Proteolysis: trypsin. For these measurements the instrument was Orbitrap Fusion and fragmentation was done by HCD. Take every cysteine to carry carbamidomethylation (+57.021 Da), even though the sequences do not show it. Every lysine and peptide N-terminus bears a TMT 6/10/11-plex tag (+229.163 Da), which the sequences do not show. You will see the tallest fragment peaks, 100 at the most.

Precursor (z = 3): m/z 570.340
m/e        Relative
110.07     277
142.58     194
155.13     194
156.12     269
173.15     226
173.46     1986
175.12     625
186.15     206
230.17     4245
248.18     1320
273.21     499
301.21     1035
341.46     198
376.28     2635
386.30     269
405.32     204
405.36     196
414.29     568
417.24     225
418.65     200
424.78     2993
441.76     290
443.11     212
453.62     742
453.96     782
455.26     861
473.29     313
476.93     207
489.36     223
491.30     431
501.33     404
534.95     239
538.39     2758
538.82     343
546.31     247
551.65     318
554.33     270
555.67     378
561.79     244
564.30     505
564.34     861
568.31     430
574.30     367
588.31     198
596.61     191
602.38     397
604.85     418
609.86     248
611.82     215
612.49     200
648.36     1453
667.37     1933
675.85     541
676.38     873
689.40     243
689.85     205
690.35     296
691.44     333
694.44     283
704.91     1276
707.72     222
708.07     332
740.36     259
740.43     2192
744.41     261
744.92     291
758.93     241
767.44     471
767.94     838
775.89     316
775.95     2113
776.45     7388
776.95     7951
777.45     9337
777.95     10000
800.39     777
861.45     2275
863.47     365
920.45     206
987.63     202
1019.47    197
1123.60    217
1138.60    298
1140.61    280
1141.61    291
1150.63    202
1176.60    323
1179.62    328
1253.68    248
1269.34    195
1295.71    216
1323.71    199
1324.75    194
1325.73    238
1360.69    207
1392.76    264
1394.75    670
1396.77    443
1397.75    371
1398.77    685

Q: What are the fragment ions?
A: {"y1 +K": 376.28, "y2 +D": 491.30, "y3^2 +K": 424.78, "y6^2 +SGD": 554.33, "y7^2 +T": 604.85, "y8 +S": 1295.71, "y8^2": 648.36, "y9^2 +I": 704.91, "b1 +A": 301.21, "b2 +I": 414.29, "b3 +S": 501.33, "b4 +T": 602.38, "b5 +S": 689.40, "b7 +GD": 861.45, "b8^2 +K": 609.86, "b9^2 +D": 667.37, "y2-H2O": 473.29, "a1": 273.21, "a2": 386.30, "cleaved tag": 230.17}

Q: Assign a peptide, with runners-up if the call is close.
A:
* AISTSGDKDK [firm]

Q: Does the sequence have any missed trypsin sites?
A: Number missed: 1, directly after K8.

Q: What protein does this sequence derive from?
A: Testis-expressed protein 44 (TEX44, Q53QW1), residues 61 to 70.